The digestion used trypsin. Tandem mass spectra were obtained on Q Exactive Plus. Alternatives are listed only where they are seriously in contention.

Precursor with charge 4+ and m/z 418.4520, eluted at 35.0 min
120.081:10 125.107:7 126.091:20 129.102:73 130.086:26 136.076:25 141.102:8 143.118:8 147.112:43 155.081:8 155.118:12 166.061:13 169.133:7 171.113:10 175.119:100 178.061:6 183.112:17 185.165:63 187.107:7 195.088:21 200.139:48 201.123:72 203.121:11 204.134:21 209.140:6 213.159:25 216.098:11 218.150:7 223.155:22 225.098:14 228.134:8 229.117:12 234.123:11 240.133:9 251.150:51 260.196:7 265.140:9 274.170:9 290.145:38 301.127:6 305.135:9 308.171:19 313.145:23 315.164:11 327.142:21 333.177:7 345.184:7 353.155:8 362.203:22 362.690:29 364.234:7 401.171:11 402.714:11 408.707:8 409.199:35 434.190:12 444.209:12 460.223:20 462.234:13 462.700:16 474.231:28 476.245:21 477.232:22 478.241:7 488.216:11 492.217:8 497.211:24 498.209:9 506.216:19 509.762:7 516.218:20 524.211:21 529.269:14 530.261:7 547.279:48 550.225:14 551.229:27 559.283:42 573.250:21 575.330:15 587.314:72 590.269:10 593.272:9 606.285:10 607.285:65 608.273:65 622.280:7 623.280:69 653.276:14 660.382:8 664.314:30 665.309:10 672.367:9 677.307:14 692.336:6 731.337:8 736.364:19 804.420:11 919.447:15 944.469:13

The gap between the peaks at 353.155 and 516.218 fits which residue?
Here the gap is 163.063, a match for tyrosine (Y) with its residue mass of 163.063.

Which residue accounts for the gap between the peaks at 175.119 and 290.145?
Gap: 115.026 | Match: aspartate (D) | Residue mass: 115.027

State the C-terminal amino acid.
That is arginine (R).

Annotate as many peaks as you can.
175.12: y1; 290.15: y2; 547.28: y4; 804.42: y7; 402.71: y7²⁺; 919.45: y8; 460.22: y8²⁺; 509.76: y9²⁺; 225.10: b2; 353.16: b3; 516.22: b4; 653.28: b5; 327.14: b5²⁺; 434.19: b7²⁺; 462.70: b8²⁺; 506.22: b9²⁺; 529.27: y4-H2O; 530.26: y4-NH3; 265.14: y4-H2O²⁺; 498.21: b4-H2O; 497.21: b9-H2O²⁺; 136.08: imm(Y)

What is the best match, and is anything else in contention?
HSQYHVDGSLEKDR
Confidence: very strong, 99%

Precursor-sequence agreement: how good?
The error is -1.2 ppm relative to the theoretical m/z of 418.4525.

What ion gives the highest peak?
m/z 175.119: y1, the last residue (R), charge 1+.

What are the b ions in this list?
b2, b3, b4, b5, b7, b8 and b9.

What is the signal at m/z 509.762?
It is y9²⁺ at m/z 509.762: the last 9 residues (VDGSLEKDR), charge 2+.